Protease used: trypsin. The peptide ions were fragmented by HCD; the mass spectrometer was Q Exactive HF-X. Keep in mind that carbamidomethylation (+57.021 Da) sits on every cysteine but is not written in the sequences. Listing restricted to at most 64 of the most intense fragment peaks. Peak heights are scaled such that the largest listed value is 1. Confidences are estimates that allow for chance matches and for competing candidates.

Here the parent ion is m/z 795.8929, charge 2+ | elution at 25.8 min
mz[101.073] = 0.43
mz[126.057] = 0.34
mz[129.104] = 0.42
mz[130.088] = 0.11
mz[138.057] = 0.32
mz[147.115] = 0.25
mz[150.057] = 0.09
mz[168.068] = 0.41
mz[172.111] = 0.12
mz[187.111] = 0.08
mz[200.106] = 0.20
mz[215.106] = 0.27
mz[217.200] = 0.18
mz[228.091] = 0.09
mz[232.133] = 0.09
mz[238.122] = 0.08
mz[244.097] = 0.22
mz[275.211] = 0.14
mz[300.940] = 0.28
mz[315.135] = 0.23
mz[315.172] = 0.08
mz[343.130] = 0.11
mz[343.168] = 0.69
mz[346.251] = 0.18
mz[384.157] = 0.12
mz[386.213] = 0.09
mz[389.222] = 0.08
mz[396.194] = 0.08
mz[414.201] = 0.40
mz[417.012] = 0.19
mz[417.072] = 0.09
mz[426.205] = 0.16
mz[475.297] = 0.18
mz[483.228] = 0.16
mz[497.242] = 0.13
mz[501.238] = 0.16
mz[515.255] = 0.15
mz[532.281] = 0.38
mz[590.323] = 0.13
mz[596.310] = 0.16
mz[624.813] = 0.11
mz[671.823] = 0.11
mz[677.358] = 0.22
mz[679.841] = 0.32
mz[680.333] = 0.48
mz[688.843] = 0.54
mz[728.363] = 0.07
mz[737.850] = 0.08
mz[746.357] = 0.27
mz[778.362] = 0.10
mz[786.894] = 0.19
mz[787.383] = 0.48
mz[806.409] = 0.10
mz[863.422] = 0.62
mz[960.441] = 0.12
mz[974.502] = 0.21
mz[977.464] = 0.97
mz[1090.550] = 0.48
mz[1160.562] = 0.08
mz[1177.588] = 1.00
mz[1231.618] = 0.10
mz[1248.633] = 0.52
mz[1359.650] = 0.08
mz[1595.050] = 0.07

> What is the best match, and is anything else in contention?
  VDQASLNGESDEAKK [0.99]

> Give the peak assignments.
101.073 = imm Q, 129.104 = y1-H2O, 130.088 = y1-NH3, 147.115 = y1, 172.111 = internal QA-CO, 187.111 = a2, 200.106 = internal QA, 215.106 = b2, 244.097 = internal DQ, 275.211 = y2, 315.135 = internal DQA, 315.172 = a3, 343.168 = b3, 346.251 = y3, 396.194 = b4-H2O, 414.201 = b4, 475.297 = y4, 483.228 = b5-H2O, 501.238 = b5, 590.323 = y5, 596.310 = b6-H2O, 624.813 = y12 2+, 677.358 = y6, 679.841 = y13-H2O 2+, 680.333 = y13-NH3 2+, 688.843 = y13 2+, 728.363 = b7, 737.850 = y14-NH3 2+, 746.357 = y14 2+, 786.894 = p-H2O 2+, 787.383 = p-NH3 2+, 806.409 = y7, 863.422 = y8, 960.441 = y9-NH3, 977.464 = y9, 1090.550 = y10, 1160.562 = y11-NH3, 1177.588 = y11, 1231.618 = y12-NH3, 1248.633 = y12, 1359.650 = y13-NH3